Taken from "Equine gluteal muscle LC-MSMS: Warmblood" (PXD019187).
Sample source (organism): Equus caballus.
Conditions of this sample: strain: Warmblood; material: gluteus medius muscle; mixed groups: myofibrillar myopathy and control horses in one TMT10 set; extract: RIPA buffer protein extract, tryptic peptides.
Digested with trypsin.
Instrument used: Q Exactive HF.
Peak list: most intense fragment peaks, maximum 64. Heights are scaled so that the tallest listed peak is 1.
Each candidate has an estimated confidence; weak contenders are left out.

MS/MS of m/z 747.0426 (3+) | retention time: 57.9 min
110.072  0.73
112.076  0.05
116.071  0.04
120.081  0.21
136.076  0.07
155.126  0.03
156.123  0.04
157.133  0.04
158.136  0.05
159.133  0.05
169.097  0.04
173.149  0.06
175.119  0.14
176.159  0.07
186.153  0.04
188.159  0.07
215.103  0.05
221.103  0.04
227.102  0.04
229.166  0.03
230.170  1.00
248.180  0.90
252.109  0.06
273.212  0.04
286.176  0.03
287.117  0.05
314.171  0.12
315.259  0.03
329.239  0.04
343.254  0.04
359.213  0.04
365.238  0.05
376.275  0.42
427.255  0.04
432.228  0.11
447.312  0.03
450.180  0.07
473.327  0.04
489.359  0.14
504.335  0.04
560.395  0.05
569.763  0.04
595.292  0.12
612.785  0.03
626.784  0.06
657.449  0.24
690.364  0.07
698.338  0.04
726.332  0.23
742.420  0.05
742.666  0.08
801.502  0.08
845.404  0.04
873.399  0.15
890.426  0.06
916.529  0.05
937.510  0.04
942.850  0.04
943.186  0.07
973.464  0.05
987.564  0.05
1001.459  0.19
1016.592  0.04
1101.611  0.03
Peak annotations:
ion	m/z
y1 +K[TMT6plex]	376.28
y2 +L	489.36
y3 +A	560.40
y4 +P	657.45
y6 +GS	801.50
y7 +D	916.53
y8 +A	987.56
y9 +N	1101.61
b2 +[TMT6plex]-SD	432.23
b3 +Y	595.29
b4 +M	726.33
b5 +F	873.40
b6 +Q	1001.46
b7(2+) +H	569.76
b8(2+) +N	626.78
a4	698.34
a5	845.40
a6	973.46
internal PA	169.10
internal HN	252.11
imm H	110.07
imm F	120.08
imm Y	136.08
whole tag	230.17
Ranking:
#1 [TMT6plex]-SDYMFQHNADGSPALK[TMT6plex] | confident
Elemental formula: C93[13C]8H153N23[15N]2O30S
Error: -3.8 ppm
Explained intensity: 59%
Bond coverage: 13 of 15
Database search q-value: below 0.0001
Precursor neutral mass: 2238.106 Da
Residues whose order the peaks leave open: S1-D2, G11-S12